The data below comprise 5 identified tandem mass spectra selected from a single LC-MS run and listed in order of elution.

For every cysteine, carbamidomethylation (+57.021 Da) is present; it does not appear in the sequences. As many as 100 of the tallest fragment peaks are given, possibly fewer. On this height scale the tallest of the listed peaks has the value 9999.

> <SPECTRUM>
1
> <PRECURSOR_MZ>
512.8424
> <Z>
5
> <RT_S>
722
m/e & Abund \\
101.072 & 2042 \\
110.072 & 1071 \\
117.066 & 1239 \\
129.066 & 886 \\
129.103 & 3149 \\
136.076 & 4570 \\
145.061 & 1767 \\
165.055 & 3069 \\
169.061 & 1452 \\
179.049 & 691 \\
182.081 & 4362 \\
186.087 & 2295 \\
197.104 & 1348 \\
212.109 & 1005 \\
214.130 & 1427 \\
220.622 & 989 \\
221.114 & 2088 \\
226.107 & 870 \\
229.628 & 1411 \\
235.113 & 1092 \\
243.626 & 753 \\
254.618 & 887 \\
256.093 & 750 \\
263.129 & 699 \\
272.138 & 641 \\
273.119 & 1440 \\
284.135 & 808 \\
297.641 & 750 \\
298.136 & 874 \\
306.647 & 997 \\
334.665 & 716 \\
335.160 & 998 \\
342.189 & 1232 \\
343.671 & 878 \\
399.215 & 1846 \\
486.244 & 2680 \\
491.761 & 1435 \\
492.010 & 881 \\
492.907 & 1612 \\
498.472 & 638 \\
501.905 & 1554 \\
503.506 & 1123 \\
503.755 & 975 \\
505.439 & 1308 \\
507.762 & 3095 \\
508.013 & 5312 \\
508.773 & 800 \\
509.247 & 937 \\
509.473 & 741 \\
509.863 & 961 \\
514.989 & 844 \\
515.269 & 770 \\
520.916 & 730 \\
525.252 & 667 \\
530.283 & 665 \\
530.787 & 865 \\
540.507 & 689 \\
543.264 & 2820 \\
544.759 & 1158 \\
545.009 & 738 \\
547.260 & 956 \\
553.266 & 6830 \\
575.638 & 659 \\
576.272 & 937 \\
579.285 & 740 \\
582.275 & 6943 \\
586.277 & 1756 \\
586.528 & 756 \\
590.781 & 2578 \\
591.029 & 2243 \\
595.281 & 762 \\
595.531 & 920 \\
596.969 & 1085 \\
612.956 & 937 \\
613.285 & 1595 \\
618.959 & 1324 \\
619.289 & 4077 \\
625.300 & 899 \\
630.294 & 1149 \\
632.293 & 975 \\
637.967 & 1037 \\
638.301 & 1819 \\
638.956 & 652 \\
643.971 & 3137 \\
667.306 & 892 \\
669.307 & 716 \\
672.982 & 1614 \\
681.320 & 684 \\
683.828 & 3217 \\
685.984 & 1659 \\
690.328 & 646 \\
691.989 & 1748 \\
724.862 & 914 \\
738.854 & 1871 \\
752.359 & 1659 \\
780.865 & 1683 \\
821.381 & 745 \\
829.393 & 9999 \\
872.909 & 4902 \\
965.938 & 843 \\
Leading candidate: GRQGSGSGQSPGHGQRGSGSRQSPSY selected as M+1
Estimated probability: 0.90
Lower-ranked matches: none found
Matched intensity: 50%
Peak identities:
m/z 101.072: imm. Q
m/z 110.072: imm. H
m/z 117.066: int GS-CO
m/z 136.076: imm. Y
m/z 145.061: int GS
m/z 182.081: y1
m/z 186.087: int QG
m/z 197.104: b2-NH3
m/z 214.130: b2
m/z 235.113: b5-NH3++
m/z 243.626: b5++
m/z 263.129: b6-H2O++
m/z 272.138: b6++
m/z 273.119: int QGS
m/z 306.647: b7-H2O++
m/z 335.160: b8-H2O++
m/z 342.189: b3
m/z 399.215: b4
m/z 486.244: b5
m/z 501.905: y14+++
m/z 515.269: a6
m/z 520.916: y15+++
m/z 525.252: b6-H2O
m/z 543.264: b6
m/z 553.266: y16+++
m/z 582.275: y17+++
m/z 630.294: b7
m/z 643.971: y19+++
m/z 669.307: b8-H2O
m/z 672.982: y20+++
m/z 683.828: y13++
m/z 691.989: y21+++
m/z 752.359: y14++
m/z 780.865: y15++
m/z 829.393: y16++
m/z 872.909: y17++

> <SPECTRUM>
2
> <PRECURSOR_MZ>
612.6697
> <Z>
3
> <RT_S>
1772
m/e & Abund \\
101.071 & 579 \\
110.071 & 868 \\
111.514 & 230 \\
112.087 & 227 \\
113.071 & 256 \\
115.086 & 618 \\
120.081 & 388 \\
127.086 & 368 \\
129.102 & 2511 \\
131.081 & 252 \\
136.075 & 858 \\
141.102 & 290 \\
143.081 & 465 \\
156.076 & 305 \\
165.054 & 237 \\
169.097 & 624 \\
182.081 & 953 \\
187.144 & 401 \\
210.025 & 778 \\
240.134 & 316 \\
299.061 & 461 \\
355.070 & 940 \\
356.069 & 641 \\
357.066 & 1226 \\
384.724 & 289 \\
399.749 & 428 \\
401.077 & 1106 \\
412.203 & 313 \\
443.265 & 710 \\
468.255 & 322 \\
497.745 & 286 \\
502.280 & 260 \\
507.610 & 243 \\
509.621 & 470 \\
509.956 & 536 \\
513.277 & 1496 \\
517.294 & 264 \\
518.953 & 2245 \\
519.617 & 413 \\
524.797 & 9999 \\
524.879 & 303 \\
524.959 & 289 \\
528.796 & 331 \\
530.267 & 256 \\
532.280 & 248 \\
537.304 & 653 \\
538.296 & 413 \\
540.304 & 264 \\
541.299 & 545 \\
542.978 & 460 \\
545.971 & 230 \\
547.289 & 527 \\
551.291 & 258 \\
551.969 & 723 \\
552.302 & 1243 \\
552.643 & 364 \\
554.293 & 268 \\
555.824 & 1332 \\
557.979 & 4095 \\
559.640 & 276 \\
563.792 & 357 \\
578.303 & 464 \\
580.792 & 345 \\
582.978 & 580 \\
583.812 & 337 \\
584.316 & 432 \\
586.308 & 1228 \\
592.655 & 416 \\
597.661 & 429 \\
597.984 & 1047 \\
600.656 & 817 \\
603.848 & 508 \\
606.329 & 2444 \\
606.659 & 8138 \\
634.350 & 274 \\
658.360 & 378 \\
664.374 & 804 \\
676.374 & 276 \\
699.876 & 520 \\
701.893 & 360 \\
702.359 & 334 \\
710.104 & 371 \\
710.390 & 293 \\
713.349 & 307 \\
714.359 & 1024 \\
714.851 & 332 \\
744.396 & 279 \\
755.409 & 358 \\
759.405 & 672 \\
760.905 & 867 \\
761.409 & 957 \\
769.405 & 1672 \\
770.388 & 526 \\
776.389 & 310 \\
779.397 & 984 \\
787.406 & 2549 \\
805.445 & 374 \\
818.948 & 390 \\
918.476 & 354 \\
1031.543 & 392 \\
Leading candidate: ASRTNKEIRDINRVY selected as M+1
Estimated probability: 0.99
Lower-ranked matches: none found
Matched intensity: 43%
Peak identities:
m/z 112.087: imm. R-NH3
m/z 131.081: a2
m/z 136.075: imm. Y
m/z 182.081: y1
m/z 468.255: y7++
m/z 507.610: y12+++
m/z 524.797: y8++
m/z 528.796: b9++
m/z 530.267: b5
m/z 551.291: y4
m/z 559.640: y13+++
m/z 586.308: b10++
m/z 606.329: precursor-H2O+++
m/z 606.659: precursor-NH3+++
m/z 658.360: b6
m/z 664.374: y5
m/z 699.876: b12++
m/z 710.390: y11++
m/z 759.405: a7
m/z 760.905: y12++
m/z 761.409: y12++ 13C
m/z 779.397: y6
m/z 787.406: b7
m/z 818.948: b14-NH3++
m/z 918.476: y7-NH3

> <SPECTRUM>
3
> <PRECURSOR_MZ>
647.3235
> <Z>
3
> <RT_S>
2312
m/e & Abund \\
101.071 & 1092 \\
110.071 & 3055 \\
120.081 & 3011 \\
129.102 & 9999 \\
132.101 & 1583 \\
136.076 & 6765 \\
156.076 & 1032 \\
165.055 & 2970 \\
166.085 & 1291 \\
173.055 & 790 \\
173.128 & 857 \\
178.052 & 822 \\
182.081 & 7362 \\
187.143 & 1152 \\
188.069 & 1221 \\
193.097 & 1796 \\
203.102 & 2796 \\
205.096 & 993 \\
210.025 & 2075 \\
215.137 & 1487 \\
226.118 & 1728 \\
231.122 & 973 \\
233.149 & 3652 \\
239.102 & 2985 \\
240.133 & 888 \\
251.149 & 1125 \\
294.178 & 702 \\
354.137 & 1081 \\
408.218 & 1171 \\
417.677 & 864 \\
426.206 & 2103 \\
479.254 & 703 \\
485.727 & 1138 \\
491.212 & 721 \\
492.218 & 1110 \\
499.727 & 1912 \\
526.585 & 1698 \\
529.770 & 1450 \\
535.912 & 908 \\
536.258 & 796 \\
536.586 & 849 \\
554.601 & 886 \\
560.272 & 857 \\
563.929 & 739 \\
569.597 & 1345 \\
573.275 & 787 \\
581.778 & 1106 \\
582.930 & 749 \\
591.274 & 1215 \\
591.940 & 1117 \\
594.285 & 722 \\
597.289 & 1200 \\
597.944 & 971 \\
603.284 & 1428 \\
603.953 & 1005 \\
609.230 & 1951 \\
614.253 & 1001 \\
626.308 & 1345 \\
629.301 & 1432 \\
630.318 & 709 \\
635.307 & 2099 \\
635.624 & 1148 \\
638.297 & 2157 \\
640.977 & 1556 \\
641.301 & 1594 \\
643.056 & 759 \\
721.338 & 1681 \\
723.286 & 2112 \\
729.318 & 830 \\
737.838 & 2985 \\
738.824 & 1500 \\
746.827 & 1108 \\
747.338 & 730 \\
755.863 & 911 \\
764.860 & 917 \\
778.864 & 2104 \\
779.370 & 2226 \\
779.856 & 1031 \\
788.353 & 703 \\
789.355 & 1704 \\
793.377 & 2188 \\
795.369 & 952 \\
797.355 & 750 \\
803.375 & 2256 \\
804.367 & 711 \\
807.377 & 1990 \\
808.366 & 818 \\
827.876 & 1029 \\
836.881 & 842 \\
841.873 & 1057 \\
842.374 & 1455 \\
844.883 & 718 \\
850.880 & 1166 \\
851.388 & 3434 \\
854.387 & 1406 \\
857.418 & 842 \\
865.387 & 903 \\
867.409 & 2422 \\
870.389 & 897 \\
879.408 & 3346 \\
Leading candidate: RYCENKFNDKHITTL selected as M+1
Estimated probability: 0.99
Lower-ranked matches: none found
Matched intensity: 24%
Peak identities:
m/z 110.071: imm. H
m/z 120.081: imm. F
m/z 132.101: y1
m/z 136.076: imm. Y
m/z 215.137: y2-H2O
m/z 233.149: y2
m/z 417.677: b6-NH3++
m/z 491.212: b7-NH3++
m/z 499.727: b7++
m/z 614.253: b9++
m/z 640.977: precursor-H2O+++
m/z 641.301: precursor-NH3+++
m/z 723.286: b5
m/z 737.838: b11-H2O++
m/z 746.827: b11++
m/z 803.375: b12++
m/z 851.388: b6

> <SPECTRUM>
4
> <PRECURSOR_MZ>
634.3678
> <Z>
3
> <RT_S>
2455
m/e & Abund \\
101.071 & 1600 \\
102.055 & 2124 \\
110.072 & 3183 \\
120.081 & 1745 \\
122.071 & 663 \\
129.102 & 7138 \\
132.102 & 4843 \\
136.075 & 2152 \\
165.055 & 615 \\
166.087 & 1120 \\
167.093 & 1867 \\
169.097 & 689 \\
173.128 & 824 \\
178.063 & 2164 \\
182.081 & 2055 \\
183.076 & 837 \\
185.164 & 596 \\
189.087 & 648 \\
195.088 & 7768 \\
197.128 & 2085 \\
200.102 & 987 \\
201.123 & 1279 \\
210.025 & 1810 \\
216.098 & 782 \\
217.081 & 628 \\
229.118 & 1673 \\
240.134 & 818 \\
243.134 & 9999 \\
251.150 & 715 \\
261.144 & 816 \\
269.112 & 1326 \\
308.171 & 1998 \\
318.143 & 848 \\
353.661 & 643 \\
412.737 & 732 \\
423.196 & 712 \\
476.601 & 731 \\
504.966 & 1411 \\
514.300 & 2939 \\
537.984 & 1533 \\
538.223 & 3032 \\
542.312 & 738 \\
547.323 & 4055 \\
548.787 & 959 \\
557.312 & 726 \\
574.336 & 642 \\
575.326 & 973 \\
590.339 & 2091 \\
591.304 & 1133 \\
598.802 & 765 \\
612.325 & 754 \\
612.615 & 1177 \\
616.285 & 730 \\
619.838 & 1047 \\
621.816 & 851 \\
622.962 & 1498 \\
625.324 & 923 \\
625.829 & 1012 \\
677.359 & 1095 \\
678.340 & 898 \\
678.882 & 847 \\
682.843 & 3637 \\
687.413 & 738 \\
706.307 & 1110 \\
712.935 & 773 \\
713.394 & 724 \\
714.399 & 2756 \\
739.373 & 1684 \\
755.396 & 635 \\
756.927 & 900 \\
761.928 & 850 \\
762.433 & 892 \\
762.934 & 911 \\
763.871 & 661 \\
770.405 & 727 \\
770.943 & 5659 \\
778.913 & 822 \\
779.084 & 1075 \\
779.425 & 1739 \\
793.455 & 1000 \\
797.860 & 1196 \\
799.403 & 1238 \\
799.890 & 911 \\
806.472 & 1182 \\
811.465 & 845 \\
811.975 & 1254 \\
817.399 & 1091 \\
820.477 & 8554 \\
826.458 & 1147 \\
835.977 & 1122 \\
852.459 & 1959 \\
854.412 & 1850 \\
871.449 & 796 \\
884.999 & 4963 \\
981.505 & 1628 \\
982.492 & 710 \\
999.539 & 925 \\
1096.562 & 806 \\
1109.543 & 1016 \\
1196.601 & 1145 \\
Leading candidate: SEKERQIKKQTALVEL selected as M+1
Estimated probability: 0.99
Lower-ranked matches: none found
Matched intensity: 29%
Peak identities:
m/z 101.071: imm. Q
m/z 102.055: imm. E
m/z 132.102: y1
m/z 189.087: a2
m/z 217.081: b2
m/z 243.134: y2-H2O
m/z 261.144: y2
m/z 619.838: b10-NH3++
m/z 678.882: b11++
m/z 714.399: b12++
m/z 762.433: b13-NH3++
m/z 762.934: b13-NH3++ 13C
m/z 770.943: b13++
m/z 811.465: b14-H2O++
m/z 820.477: b14++
m/z 884.999: b15++

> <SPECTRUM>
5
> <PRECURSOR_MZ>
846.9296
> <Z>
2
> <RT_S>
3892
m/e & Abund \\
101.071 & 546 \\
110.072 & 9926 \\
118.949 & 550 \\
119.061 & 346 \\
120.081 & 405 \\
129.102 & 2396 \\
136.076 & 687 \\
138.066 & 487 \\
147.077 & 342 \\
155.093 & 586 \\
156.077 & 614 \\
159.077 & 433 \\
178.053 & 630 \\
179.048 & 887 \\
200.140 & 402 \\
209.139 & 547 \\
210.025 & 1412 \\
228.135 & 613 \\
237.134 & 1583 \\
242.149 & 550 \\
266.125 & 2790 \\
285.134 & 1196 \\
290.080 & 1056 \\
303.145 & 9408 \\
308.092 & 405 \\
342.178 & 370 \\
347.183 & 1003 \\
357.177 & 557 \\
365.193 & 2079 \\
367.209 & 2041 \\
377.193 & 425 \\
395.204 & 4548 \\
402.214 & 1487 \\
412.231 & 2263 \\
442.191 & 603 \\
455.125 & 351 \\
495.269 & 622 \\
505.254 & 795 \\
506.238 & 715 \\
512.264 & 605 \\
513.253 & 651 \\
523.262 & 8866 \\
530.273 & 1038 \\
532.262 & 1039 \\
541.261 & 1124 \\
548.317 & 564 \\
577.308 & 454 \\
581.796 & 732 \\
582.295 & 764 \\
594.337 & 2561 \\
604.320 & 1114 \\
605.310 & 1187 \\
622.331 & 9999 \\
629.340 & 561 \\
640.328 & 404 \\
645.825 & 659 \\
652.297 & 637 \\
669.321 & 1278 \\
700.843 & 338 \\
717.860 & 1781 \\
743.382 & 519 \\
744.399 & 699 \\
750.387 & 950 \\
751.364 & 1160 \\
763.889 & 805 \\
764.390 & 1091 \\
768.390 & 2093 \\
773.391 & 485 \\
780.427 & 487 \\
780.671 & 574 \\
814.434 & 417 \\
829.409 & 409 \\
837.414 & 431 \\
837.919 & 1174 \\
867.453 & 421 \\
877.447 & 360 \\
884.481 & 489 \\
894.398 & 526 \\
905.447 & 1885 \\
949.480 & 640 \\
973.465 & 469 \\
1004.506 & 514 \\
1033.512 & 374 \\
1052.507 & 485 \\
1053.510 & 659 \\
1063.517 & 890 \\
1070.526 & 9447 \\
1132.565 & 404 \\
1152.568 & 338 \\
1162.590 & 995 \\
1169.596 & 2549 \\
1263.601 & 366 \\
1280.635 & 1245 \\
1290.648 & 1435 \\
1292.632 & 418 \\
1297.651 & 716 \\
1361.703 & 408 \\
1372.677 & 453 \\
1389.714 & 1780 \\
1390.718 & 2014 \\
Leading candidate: TGVHQVPTENVQVHF selected as M+1
Estimated probability: 0.99
Lower-ranked matches: none found
Matched intensity: 76%
Peak identities:
m/z 101.071: imm. Q
m/z 110.072: imm. H
m/z 120.081: imm. F
m/z 159.077: b2
m/z 200.140: int QV-CO
m/z 209.139: int VH-CO
m/z 228.135: int QV
m/z 237.134: int VH
m/z 266.125: int HQ
m/z 285.134: y2-H2O
m/z 303.145: y2
m/z 342.178: int NVQ
m/z 365.193: int VHQ
m/z 367.209: a4
m/z 377.193: b4-H2O
m/z 395.204: b4
m/z 402.214: y3
m/z 442.191: int PTEN
m/z 495.269: a5
m/z 505.254: b5-H2O
m/z 506.238: b5-NH3
m/z 512.264: y4-H2O
m/z 523.262: b5
m/z 530.273: y4
m/z 532.262: b10++
m/z 541.261: int PTENV
m/z 581.796: b11++
m/z 582.295: b11++ 13C
m/z 594.337: a6
m/z 604.320: b6-H2O
m/z 605.310: b6-NH3
m/z 622.331: b6
m/z 629.340: y5
m/z 640.328: y11-H2O++
m/z 645.825: b12++
m/z 669.321: int PTENVQ
m/z 717.860: y12++
m/z 743.382: y6
m/z 763.889: b14++
m/z 764.390: b14++ 13C
m/z 837.919: precursor-NH3++
m/z 949.480: b9
m/z 973.465: y8
m/z 1052.507: y9-H2O
m/z 1053.510: y9-H2O 13C
m/z 1063.517: b10
m/z 1070.526: y9
m/z 1152.568: y10-NH3
m/z 1162.590: b11
m/z 1169.596: y10
m/z 1280.635: y11-NH3
m/z 1290.648: b12
m/z 1297.651: y11
m/z 1372.677: b13-NH3
m/z 1389.714: b13
m/z 1390.718: b13 13C

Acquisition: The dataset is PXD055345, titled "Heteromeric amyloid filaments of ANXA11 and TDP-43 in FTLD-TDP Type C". Sampled organism(s): Homo sapiens. Sample details: material: prefrontal cortex, sarkosyl-insoluble filament extract; clinical group: FTLD-TDP type C; extract: sarkosyl-insoluble, chymotrypsin digest; fraction: 3. The peptides result from digestion with chymotrypsin. Instrument: Q Exactive Plus (fragmentation by HCD).